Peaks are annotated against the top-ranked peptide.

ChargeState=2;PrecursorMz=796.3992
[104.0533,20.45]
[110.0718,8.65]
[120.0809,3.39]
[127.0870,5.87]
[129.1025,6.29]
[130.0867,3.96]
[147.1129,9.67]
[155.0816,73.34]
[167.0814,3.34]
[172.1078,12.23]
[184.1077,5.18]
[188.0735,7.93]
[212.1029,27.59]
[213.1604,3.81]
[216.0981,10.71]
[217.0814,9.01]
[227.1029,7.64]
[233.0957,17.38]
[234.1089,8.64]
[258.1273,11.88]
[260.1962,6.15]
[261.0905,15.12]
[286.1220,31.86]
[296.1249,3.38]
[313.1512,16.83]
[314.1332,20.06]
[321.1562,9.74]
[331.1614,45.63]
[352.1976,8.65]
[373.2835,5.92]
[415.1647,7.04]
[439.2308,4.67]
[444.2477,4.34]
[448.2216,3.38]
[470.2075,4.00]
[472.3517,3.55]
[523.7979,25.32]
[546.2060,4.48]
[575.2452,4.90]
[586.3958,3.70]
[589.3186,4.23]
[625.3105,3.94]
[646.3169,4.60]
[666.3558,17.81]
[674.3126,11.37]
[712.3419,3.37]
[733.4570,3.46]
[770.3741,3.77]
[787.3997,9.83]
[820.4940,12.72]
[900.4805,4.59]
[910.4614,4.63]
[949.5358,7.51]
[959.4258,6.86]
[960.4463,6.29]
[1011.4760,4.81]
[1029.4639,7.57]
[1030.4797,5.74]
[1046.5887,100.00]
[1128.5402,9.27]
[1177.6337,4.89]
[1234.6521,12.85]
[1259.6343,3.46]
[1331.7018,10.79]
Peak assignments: 147.1129 -> y1, 260.1962 -> y2, 373.2835 -> y3, 472.3517 -> y4, 586.3958 -> y5, 733.4570 -> y6, 820.4940 -> y7, 949.5358 -> y8, 1046.5887 -> y9, 523.7979 -> y9^2, 1177.6337 -> y10, 589.3186 -> y10^2, 1234.6521 -> y11, 1331.7018 -> y12, 666.3558 -> y12^2, 261.0905 -> b2, 415.1647 -> b4, 546.2060 -> b5, 129.1025 -> y1-H2O, 130.0867 -> y1-NH3, 233.0957 -> a2, 787.3997 -> prec-H2O^2, 127.0870 -> int PG-CO, 155.0816 -> int PG, 213.1604 -> int VL, 217.0814 -> int ES, 227.1029 -> int EP, 286.1220 -> int PGM, 296.1249 -> int PES-H2O, 314.1332 -> int PES, 448.2216 -> int SFNV, 575.2452 -> int PESFN, 674.3126 -> int PESFNV, 104.0533 -> immonium M, 120.0809 -> immonium F
Best match: MEPGMPESFNVLLK
Certainty: very high
PTMs: none
Elemental formula: C71H114N16O21S2
Calculated mass: 1590.7786 Da
Intensity explained: 65%
Cleavages seen: 12 of 13
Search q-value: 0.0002
Stretches of unproven order: M1-E2

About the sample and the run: The peptides result from digestion with trypsin. Source instrument: Q Exactive.